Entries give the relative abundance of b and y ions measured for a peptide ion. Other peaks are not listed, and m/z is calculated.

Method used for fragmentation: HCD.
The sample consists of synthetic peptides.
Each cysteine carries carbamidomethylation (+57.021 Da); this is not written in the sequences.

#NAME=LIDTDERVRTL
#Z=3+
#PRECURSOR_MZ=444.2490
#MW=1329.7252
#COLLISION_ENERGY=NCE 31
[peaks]
132.102 | 4 y1
227.175 | 4 b2
322.714 | 3 y5(2+)
387.235 | 28 y6(2+)
444.749 | 3 y7(2+)
488.319 | 1 y4
495.272 | 20 y8(2+)
552.786 | 100 y9(2+)
609.328 | 45 y10(2+)

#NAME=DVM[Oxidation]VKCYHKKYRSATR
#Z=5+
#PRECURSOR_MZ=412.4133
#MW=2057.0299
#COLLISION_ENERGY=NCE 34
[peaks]
175.119 | 65 y1
215.103 | 7 b2
337.202 | 7 y8(3+)
347.204 | 7 y3
377.204 | 30 y6(2+)
382.888 | 30 y9(3+)
434.236 | 13 y4
437.242 | 29 y10(3+)
441.251 | 100 y7(2+)
490.586 | 89 y11(3+)
505.299 | 88 y8(2+)
533.284 | 96 y12(3+)
566.307 | 41 y13(3+)
573.828 | 33 y9(2+)
615.319 | 13 y14(3+)
655.360 | 35 y10(2+)
735.375 | 51 y11(2+)

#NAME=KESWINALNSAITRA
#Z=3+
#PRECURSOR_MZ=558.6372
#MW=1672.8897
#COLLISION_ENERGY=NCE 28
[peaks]
230.648 | 3 y4(2+)
246.156 | 3 y2
258.145 | 1 b2
309.682 | 4 y6(2+)
322.674 | 4 b5(2+)
345.177 | 2 b3
347.204 | 28 y3
366.704 | 5 y7(2+)
379.695 | 20 b6(2+)
415.214 | 36 b7(2+)
423.246 | 2 y8(2+)
460.288 | 68 y4
471.756 | 4 b8(2+)
528.777 | 3 b9(2+)
531.256 | 6 b4
531.325 | 41 y5
572.293 | 14 b10(2+)
618.357 | 54 y6
644.340 | 16 b5
732.400 | 100 y7
758.383 | 25 b6
792.928 | 2 b14(2+)
829.420 | 67 b7
845.484 | 8 y8
916.521 | 3 y9
942.504 | 21 b8
1056.547 | 4 b9
1214.616 | 2 b11

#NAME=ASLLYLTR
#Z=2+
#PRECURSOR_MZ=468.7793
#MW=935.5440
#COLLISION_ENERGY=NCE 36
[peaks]
159.076 | 9 b2
175.119 | 19 y1
272.160 | 5 b3
276.167 | 10 y2
389.251 | 24 y3
552.314 | 100 y4
665.398 | 70 y5
778.482 | 19 y6
865.514 | 7 y7

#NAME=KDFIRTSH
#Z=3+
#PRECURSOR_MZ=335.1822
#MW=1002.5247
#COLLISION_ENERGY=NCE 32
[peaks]
156.077 | 100 y1
243.109 | 12 y2
250.632 | 2 y4(2+)
307.174 | 10 y5(2+)
344.156 | 11 y3
380.709 | 29 y6(2+)
391.198 | 2 b3
438.222 | 26 y7(2+)
500.258 | 29 y4
504.282 | 4 b4
613.342 | 55 y5
760.410 | 3 y6

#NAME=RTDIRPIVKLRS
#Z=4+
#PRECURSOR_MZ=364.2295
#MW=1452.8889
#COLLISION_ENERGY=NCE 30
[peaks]
252.169 | 5 y4(2+)
258.156 | 3 b2
262.151 | 7 y2
301.703 | 2 y5(2+)
321.688 | 13 b5(2+)
361.245 | 67 y9(3+)
370.214 | 14 b6(2+)
373.183 | 100 b3
375.235 | 68 y3
406.771 | 4 y7(2+)
426.756 | 40 b7(2+)
476.290 | 11 b8(2+)
503.330 | 53 y4
540.338 | 3 b9(2+)
541.364 | 2 y9(2+)
602.398 | 9 y5

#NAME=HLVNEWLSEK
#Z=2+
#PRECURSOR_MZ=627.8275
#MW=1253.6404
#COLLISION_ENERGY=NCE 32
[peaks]
147.113 | 24 y1
251.150 | 100 b2
276.155 | 10 y2
350.219 | 15 b3
363.187 | 37 y3
390.195 | 5 b6(2+)
446.737 | 1 b7(2+)
464.262 | 5 b4
476.271 | 17 y4
593.304 | 21 b5
662.351 | 15 y5
779.383 | 20 b6
791.393 | 6 y6
892.468 | 10 b7
905.436 | 25 y7
979.500 | 5 b8
1004.505 | 85 y8
1108.542 | 4 b9
1117.589 | 36 y9

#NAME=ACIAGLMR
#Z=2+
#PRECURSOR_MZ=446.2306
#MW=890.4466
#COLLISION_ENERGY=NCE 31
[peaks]
175.119 | 16 y1
232.075 | 57 b2
306.159 | 5 y2
345.159 | 8 b3
410.712 | 3 y7(2+)
419.243 | 3 y3
476.265 | 34 y4
547.302 | 100 y5
660.386 | 97 y6
820.417 | 3 y7

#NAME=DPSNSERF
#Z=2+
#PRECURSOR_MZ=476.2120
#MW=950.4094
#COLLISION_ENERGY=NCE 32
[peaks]
166.086 | 17 y1
213.087 | 19 b2
300.119 | 9 b3
322.187 | 16 y2
418.698 | 25 y7(2+)
451.230 | 11 y3
538.262 | 36 y4
652.305 | 54 y5
739.337 | 100 y6
836.390 | 5 y7

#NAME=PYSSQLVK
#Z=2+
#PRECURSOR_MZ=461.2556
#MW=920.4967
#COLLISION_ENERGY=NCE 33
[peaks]
147.113 | 38 y1
246.181 | 21 y2
261.123 | 21 b2
348.155 | 13 b3
359.265 | 16 y3
435.187 | 3 b4
487.324 | 3 y4
563.246 | 23 b5
574.356 | 17 y5
661.388 | 100 y6
676.330 | 13 b6
824.451 | 89 y7

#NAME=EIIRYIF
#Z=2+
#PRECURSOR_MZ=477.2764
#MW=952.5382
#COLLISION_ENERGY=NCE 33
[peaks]
166.086 | 86 y1
243.134 | 21 b2
279.170 | 3 y2
512.319 | 22 b4
598.335 | 38 y4
675.382 | 40 b5
711.419 | 100 y5
788.466 | 16 b6
824.503 | 5 y6

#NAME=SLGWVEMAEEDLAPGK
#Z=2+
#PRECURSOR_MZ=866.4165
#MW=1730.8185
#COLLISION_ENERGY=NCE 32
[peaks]
147.113 | 9 y1
201.123 | 14 b2
204.134 | 12 y2
258.145 | 11 b3
301.187 | 100 y3
372.224 | 25 y4
444.224 | 19 b4
485.308 | 8 y5
543.293 | 9 b5
600.335 | 6 y6
672.335 | 4 b6
729.378 | 7 y7
803.376 | 2 b7
858.420 | 12 y8
929.457 | 17 y9
1060.498 | 18 y10
1189.541 | 29 y11
1288.609 | 22 y12
1531.710 | 4 y14

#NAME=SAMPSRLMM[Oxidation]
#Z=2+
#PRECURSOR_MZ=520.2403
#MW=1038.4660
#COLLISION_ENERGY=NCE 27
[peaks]
159.076 | 11 b2
166.053 | 8 y1
290.117 | 5 b3
297.094 | 2 y2
375.685 | 49 y6(2+)
441.206 | 20 y7(2+)
653.311 | 6 y5
743.387 | 2 b7
750.364 | 100 y6
874.427 | 4 b8
881.404 | 9 y7

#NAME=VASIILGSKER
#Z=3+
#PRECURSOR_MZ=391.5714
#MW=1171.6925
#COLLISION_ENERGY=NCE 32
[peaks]
171.113 | 17 b2
175.119 | 35 y1
258.145 | 2 b3
288.659 | 5 y5(2+)
304.162 | 4 y2
345.201 | 14 y6(2+)
401.743 | 13 y7(2+)
432.257 | 4 y3
458.285 | 4 y8(2+)
501.801 | 5 y9(2+)
519.289 | 10 y4
537.319 | 3 y10(2+)
576.310 | 100 y5
689.394 | 99 y6
802.478 | 57 y7
915.562 | 4 y8